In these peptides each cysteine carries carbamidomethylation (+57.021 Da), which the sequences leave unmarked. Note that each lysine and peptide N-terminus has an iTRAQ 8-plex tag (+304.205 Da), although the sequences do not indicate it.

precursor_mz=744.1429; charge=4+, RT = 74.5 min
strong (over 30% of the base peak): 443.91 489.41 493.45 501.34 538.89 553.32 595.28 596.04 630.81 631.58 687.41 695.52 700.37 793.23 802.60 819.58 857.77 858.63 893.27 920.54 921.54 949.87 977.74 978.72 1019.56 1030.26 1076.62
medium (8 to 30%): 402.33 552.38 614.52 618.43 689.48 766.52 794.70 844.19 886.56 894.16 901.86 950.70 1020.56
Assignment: EALAQCVLAEIPQQVVGYFNTYR (0.99)
Mods: only the fixed ones | Calculated monoisotopic mass: 2972.5373 Da | Precursor error: +1.8 ppm | Matched intensity: 36% | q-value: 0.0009 | Protein match: Copine 3 (Cpne3, D3ZLA3) | Protein positions: 596-618 | Order not shown by the fragments: E1-L3, Q5-V7, I11-V15, G17-Y18, N20-R23
Annotation:
553.32,y4
618.43,b3
689.48,b4
700.37,y5
793.23,y13++
857.77,y14++
893.27,y15++
920.54,y7
921.54,y7 isotope
949.87,y16++
977.74,b6 or b15++
1019.56,y8
1020.56,y8 isotope
1076.62,b7

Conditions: The sample comes from Rattus rattus. Conditions of this sample: material: INS-1E insulinoma cells; strain: INS-1E. Protease for the digest: trypsin. The instrument was LTQ Orbitrap Velos, and the fragmentation method was CID. Fragment m/z values are accurate only to about 0.5.